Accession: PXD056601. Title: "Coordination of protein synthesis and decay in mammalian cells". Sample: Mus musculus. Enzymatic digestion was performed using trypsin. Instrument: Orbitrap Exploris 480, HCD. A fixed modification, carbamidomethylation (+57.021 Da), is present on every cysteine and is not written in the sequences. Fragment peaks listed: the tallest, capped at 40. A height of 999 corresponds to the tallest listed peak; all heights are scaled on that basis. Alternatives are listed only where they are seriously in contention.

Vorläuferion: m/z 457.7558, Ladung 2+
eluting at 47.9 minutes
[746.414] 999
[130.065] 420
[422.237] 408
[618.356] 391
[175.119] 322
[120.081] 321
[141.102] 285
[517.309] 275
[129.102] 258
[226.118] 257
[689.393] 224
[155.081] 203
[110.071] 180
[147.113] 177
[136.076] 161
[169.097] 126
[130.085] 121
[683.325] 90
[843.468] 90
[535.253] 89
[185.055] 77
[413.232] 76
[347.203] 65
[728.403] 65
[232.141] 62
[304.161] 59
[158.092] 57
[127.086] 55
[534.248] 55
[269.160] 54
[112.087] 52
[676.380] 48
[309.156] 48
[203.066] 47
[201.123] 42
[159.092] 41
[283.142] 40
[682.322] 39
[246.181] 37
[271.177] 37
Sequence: APGATGLATR, 99%
Mass error: -1.2 ppm
Backbone bonds with an ion: 7 of 9
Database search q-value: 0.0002
Source protein: HCLS1-binding protein 3 (Hs1bp3, Q3TC93)
Residues: 139-148
Measured neutral mass: 913.497 Da
Peak labels: y(1) = 175.119 | y(3) = 347.203 | y(5) = 517.309 | y(6) = 618.356 | y(7) = 689.393 | y(8) = 746.414 | y(9) = 843.468 | y(9)^2+ = 422.237 | b(2) = 169.097 | b(3) = 226.118 | y(1)-NH3 = 158.092 | y(8)-H2O = 728.403 | y(9)-H2O^2+ = 413.232 | a(2) = 141.102 | PG-CO internal = 127.086 | PG internal = 155.081 | immonium R-NH3 = 112.087